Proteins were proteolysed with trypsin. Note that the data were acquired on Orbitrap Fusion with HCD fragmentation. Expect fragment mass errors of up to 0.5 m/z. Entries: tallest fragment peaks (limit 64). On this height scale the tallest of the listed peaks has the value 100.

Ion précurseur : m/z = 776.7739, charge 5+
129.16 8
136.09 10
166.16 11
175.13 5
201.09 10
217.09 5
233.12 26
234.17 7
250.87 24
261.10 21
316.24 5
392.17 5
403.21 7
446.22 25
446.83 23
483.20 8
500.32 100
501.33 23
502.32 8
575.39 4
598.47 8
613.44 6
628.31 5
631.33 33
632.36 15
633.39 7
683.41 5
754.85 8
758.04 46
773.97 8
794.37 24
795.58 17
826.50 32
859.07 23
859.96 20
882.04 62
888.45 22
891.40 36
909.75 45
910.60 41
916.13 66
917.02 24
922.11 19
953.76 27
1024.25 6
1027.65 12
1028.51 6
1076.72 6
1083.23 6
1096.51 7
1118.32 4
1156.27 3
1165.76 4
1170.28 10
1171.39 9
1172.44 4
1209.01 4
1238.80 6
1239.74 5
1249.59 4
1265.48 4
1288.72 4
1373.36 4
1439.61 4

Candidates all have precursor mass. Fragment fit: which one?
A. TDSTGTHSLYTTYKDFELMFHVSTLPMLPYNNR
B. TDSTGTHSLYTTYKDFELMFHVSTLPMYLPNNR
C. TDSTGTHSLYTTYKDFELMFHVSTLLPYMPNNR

TDSTGTHSLYTTYKDFELMFHVSTLLPYMPNNR, labeled C. Matched fragment ions of the b and y series: 15 for A, 18 for B and 22 for C.

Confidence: very high, 99%
Fragment assignments: 175.13 y1, 403.21 y3, 500.32 y4, 250.87 y4 2+, 631.33 y5, 316.24 y5 2+, 794.37 y6, 891.40 y7, 446.22 y7 2+, 217.09 b2, 1265.48 b12, 909.75 b16 2+, 1170.28 b20 2+, 1238.80 b21 2+, 826.50 b21 3+, 859.07 b22 3+, 888.45 b23 3+, 922.11 b24 3+, 483.20 y4-NH3, 613.44 y5-H2O, 1373.36 b24-H2O 2+, 136.09 Imm-Y, 501.33 y4 13C, 632.36 y5 13C